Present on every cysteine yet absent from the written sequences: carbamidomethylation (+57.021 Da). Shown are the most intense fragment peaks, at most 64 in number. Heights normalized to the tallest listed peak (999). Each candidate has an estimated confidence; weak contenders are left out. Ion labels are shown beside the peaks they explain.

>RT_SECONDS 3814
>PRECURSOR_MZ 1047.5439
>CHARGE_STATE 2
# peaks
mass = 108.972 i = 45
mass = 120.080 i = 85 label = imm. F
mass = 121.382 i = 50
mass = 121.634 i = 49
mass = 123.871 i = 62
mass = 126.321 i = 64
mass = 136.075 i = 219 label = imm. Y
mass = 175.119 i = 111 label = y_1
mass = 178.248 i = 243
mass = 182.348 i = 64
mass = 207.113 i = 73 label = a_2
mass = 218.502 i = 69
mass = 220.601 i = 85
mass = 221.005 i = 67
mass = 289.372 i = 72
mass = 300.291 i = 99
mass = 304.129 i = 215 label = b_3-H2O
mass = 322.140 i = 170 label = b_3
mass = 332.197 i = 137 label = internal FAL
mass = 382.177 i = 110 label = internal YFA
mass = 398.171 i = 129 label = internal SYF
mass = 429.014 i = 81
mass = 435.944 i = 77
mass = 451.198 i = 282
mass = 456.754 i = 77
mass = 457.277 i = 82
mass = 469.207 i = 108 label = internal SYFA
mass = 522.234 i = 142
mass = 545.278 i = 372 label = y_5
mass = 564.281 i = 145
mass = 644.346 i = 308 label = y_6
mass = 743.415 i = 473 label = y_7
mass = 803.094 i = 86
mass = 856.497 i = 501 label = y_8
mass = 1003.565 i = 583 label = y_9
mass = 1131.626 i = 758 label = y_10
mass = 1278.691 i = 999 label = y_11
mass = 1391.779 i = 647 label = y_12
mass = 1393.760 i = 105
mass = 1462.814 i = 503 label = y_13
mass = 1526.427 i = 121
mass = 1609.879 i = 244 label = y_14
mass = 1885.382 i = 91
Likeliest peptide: AYSYFALFQFIVVNNAAR (confidence 0.99)
Modifications: none
Precursor error: -0.1 ppm
Matched intensity: 75%
Observed mass: 2093.073 Da

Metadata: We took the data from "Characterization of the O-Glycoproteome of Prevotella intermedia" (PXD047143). Taxonomy: Prevotella intermedia ATCC 25611 = DSM 20706. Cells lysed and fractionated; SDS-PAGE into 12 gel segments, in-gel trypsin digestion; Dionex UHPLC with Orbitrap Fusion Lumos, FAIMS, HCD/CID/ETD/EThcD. The protein sample was treated with trypsin for digestion. Analysis was carried out on Orbitrap Fusion Lumos.